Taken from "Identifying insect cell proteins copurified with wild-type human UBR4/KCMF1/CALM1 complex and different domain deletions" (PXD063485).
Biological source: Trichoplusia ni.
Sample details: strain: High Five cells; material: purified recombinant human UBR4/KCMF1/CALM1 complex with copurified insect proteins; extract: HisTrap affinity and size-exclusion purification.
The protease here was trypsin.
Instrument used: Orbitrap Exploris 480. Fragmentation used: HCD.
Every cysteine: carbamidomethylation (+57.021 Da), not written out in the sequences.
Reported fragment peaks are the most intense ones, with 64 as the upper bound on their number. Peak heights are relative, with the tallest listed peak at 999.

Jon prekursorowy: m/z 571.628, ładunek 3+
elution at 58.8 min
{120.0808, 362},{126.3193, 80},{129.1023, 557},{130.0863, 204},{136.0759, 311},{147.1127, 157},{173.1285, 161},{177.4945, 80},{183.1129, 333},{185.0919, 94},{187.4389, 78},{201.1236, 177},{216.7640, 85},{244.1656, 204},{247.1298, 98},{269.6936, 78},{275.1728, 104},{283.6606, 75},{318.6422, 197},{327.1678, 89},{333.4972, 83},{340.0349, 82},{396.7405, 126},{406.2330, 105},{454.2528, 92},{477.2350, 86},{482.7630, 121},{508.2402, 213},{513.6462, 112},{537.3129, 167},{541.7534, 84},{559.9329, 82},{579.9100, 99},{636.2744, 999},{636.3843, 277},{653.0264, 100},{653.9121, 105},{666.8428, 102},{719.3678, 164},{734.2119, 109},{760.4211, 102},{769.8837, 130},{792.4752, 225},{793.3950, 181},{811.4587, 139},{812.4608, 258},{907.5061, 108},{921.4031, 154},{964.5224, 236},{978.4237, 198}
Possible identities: {"SRNYDLGN(deam)GVVRFSK": "high, 99%"}
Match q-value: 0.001
From protein: Large ribosomal subunit protein eL6 (LOC113503104, A0A7E5WJ27)
Location: 28-42
Precursor neutral mass: 1711.862 Da
Order not fixed by the main ion series: S1-D5, F13-S14
Peaks accounted for:
147.1127	y1+
537.3129	y4+
636.3843	y5+
792.4752	y7+
396.7405	y7++
907.5061	y8+
454.2528	y8++
964.5224	y9+
482.7630	y9++
636.2744	b5+
318.6422	b5++
921.4031	b8+
978.4237	b9+
666.8428	b12++
129.1023	y1-H2O+
130.0863	y1-NH3+
120.0808	immonium F
136.0759	immonium Y